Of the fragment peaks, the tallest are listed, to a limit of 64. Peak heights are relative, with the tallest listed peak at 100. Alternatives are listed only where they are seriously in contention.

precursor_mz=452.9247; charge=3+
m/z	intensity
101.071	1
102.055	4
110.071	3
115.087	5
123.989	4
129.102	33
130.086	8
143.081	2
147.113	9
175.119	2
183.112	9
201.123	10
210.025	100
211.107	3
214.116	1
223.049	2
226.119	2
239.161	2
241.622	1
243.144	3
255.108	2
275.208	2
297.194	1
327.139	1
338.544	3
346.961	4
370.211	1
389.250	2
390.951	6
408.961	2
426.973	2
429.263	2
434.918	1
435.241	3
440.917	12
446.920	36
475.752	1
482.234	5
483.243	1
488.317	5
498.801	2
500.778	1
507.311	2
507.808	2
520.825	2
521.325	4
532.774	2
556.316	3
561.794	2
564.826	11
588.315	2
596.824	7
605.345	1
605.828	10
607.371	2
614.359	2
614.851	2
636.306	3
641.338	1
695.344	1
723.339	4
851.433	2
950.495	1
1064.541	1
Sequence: EVDRPGSKVNKK (near certain, 99%)
Elemental formula: C57H101N19O19
Calculated mass: 1355.7521 Da
Mass error: +0.1 ppm
Intensity explained: 48%
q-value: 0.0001
Residues the ladder does not order: P5-K8
Ion assignments: {"y1 +K": 147.113, "y2 +K": 275.208, "y3 +N": 389.250, "y4 +V": 488.317, "y8^2": 429.263, "y9^2 +R": 507.311, "y9^3": 338.544, "y10^2 +D": 564.826, "y11^2 +V": 614.359, "b11^2": 605.828, "y1-H2O": 129.102, "y1-NH3": 130.086, "y9-NH3^2": 498.801, "y10-NH3^2": 556.316, "b2-H2O": 211.107, "b4-H2O": 482.234, "b4-H2O^2": 241.622, "b6-H2O": 636.306, "b7-H2O": 723.339, "b8-H2O": 851.433, "b9-H2O": 950.495, "b9-H2O^2": 475.752, "b10-H2O": 1064.541, "b10-H2O^2": 532.774, "b11-H2O^2": 596.824, "a1": 102.055, "a2": 201.123, "precursor-H2O^3": 446.920, "y9^2 isotope": 507.808}

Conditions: Species in the dataset: Homo sapiens and Mus musculus. Peptides were generated by digestion with trypsin. The measurements were made on Q Exactive.